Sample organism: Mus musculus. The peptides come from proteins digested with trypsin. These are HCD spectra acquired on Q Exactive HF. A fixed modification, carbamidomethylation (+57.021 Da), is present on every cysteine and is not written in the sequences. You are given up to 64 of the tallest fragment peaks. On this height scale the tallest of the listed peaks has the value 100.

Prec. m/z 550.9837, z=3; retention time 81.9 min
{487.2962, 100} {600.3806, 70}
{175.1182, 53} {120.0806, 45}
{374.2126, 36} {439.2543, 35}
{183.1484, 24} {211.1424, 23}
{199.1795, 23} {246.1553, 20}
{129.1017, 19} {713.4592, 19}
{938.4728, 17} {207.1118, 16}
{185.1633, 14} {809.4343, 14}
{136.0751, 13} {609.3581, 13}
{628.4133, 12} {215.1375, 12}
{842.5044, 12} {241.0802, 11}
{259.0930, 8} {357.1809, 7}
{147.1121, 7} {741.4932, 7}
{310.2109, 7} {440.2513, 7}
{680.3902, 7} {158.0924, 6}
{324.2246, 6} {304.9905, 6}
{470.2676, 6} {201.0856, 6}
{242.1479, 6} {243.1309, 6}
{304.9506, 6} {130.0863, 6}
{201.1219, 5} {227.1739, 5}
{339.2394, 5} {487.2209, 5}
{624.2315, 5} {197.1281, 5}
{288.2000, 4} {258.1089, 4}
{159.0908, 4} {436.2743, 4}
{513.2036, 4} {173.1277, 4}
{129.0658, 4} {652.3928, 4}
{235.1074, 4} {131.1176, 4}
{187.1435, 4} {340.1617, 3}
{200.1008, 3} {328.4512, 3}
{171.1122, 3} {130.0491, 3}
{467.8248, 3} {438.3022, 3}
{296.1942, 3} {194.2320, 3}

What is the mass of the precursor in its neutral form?
The m/z less the proton mass (1.00728), all multiplied by 3, is 1649.929 Da.

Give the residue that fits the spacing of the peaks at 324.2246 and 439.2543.
Peak-to-peak difference 115.0297; matches aspartate (D), residue mass 115.0269.

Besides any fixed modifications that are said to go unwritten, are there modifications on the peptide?
No, none to report.

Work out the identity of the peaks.
y4 487.2962
y5 600.3806
y1 175.1182
y3 374.2126
b4 439.2543
a2 183.1484
b2 211.1424
int(IL-CO) 199.1795
y2 246.1553
y6 713.4592
b9 938.4728
b8 809.4343
b6 609.3581
int(EL-CO) 215.1375
y7 842.5044
int(EE-H2O) 241.0802
int(EE) 259.0930
y3-NH3 357.1809
b7 680.3902
y1-NH3 158.0924
b3 324.2246
y4-NH3 470.2676
int(AE) 201.0856
int(LQ) 242.1479
int(EL) 243.1309
int(IL) 227.1739
int(GAE) 258.1089
int(GA) 129.0658
int(QA) 200.1008
int(LG) 171.1122

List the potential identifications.
PILDLGAEELILQAR
Est. probability: 99%

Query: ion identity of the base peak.
Ion y4 is the peak at m/z 487.2962: the last 4 residues (LQAR), charge 1+.

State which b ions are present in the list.
b2, b3, b4, b6, b7, b8 and b9.

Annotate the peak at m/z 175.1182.
At m/z 175.1182: y1, corresponding to the last residue (R), charge 1+.